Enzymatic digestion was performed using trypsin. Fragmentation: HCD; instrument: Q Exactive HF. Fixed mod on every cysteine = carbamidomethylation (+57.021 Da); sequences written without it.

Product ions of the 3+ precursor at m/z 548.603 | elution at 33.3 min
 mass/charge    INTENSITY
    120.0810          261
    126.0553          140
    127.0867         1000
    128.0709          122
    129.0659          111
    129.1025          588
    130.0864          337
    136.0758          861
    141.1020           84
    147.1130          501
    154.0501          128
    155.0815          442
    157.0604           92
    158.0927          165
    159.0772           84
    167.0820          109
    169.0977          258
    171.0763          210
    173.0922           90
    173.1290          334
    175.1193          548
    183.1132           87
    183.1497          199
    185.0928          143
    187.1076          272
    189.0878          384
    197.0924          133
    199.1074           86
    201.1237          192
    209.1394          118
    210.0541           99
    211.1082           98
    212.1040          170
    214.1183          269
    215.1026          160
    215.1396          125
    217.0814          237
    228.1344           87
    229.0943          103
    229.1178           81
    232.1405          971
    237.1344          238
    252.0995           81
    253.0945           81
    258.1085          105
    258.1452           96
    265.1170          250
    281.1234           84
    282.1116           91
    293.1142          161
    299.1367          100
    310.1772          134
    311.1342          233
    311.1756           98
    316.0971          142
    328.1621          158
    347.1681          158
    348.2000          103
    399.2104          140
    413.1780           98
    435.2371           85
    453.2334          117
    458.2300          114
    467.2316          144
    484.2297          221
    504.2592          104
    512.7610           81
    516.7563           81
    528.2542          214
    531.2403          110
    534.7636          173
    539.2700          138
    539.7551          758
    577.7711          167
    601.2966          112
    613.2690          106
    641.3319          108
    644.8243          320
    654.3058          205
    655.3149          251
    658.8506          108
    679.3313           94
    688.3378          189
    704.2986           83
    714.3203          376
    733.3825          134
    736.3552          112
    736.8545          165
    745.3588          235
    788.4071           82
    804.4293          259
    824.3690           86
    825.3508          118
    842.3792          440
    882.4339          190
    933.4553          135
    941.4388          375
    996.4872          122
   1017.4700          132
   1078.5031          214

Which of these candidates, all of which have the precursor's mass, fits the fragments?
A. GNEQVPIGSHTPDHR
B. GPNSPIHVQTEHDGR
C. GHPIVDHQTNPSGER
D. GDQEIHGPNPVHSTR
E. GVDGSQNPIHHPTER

The answer is GPNSPIHVQTEHDGR, option B.

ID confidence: confident
Annotation:
127.0867	a2+
155.0815	b2+
158.0927	y1-NH3+
175.1193	y1+
232.1405	y2+
252.0995	b3-NH3+
281.1234	int. PNS-H2O
299.1367	int. PNS
347.1681	y3+
413.1780	y7-NH3++
435.2371	int. SPIH
484.2297	y4+
531.2403	y9-NH3++
539.7551	y9++
613.2690	y5+
644.8243	y11++
679.3313	y12-H2O++
688.3378	y12++
714.3203	y6+
736.3552	y13-H2O++
736.8545	y13-NH3++
745.3588	y13++
824.3690	y7-H2O+
825.3508	y7-NH3+
842.3792	y7+
941.4388	y8+
1078.5031	y9+
Likely co-fragmented peptide: SEDSAHNDFIESHR (3+, m/z 548.57): b2+ 217.0814, y3+ 399.2104, y4+ 528.2542, y6+ 788.4071, y8+ 1017.4700